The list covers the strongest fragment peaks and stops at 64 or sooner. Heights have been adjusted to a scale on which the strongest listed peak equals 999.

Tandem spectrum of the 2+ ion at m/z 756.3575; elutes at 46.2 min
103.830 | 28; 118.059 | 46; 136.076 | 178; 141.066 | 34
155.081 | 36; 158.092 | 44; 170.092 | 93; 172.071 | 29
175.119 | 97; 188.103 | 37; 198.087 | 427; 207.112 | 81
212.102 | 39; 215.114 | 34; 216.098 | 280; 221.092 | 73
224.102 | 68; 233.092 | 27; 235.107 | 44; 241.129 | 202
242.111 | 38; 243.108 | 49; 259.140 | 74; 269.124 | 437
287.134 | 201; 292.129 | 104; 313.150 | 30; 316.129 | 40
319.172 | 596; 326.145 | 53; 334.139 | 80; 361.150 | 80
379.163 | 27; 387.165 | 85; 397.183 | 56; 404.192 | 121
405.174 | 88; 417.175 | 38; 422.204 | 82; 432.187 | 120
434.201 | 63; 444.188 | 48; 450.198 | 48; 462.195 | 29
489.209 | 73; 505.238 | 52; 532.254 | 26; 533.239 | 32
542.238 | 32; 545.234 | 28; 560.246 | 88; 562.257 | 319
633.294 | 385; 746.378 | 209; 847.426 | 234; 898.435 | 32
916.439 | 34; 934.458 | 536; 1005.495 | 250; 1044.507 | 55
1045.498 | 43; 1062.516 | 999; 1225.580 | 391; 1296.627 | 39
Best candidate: GGTAYGASTLAGADGSR (firm, 99%)
Formula: C61H98N20O25
Calculated monoisotopic mass: 1510.7012 Da
Error: -0.5 ppm
Intensity explained: 81%
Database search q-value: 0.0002
Measured neutral mass: 1510.700 Da
Residues the ladder does not order: G1-T3, G15-S16
Identified fragments:
136.076 immonium Y
158.092 y1-NH3
175.119 y1
188.103 a3
198.087 b3-H2O
207.112 internal AY-CO
216.098 b3
221.092 internal YG
235.107 internal AY
259.140 a4
269.124 b4-H2O
287.134 b4
292.129 internal AYG
319.172 y3
379.163 internal YGAS
417.175 y4-NH3
422.204 a5
432.187 b5-H2O
434.201 y4
450.198 b5
489.209 b6-H2O
505.238 y5
545.234 y6-NH3
560.246 b7-H2O
562.257 y6
633.294 y7
746.378 y8
847.426 y9
916.439 y10-H2O
934.458 y10
1005.495 y11
1044.507 y12-H2O
1045.498 y12-NH3
1062.516 y12
1225.580 y13
1296.627 y14

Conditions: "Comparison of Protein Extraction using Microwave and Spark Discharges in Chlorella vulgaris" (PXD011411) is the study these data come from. Source organism: Chlorella vulgaris. The sample: material: whole cells; treatment: spark discharge; extract: pellet; time: directly processed. Digestion: trypsin. Instrument: Q Exactive; fragmentation: HCD.